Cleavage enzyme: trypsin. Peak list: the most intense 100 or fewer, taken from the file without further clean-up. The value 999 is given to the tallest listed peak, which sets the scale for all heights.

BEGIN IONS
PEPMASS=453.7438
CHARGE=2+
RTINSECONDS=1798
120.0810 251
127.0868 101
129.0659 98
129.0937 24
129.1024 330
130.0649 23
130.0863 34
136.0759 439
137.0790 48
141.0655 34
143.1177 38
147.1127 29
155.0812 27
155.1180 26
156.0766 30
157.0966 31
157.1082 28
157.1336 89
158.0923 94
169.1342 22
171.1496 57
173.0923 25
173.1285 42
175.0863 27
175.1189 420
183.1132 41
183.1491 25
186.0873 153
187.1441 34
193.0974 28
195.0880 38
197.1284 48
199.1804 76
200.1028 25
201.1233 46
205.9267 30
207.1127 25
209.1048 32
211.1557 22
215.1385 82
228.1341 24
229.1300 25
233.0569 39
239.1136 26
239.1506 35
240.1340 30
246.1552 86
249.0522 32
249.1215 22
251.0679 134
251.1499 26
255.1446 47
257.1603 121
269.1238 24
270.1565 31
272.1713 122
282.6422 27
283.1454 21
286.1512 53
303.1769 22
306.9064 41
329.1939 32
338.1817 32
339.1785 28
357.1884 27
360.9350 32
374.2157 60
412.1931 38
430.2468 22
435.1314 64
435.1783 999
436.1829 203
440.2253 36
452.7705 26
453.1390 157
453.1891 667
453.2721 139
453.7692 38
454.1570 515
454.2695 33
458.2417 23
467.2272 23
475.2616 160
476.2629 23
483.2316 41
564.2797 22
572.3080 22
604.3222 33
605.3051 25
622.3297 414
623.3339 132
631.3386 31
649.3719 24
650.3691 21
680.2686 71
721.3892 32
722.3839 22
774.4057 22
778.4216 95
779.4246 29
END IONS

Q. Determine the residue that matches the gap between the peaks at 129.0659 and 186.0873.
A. Observed 57.0214, residue mass 57.0215, matched to glycine (G).

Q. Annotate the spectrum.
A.
175.12 → y1+ +R
303.18 → y2+ +Q
374.22 → y3+ +A
475.26 → y4+ +T
622.33 → y5+ +F
778.42 → y7+ +GV
129.07 → b2+ +GA
186.09 → b3+ +G
157.11 → y1-H2O+
286.15 → y2-NH3+
357.19 → y3-NH3+
229.13 → y4-H2O++
604.32 → y5-H2O+
605.31 → y5-NH3+
158.09 → a3+
228.13 → internal-AGV
120.08 → immonium F
476.26 → y4+ M+1
623.33 → y5+ M+1
779.42 → y7+ M+1

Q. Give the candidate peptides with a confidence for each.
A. GAGVFTAQR
ID confidence: confident, 99%

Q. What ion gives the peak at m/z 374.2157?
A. m/z 374.2157 represents y3+, namely the last 3 residues (AQR), charge 1+.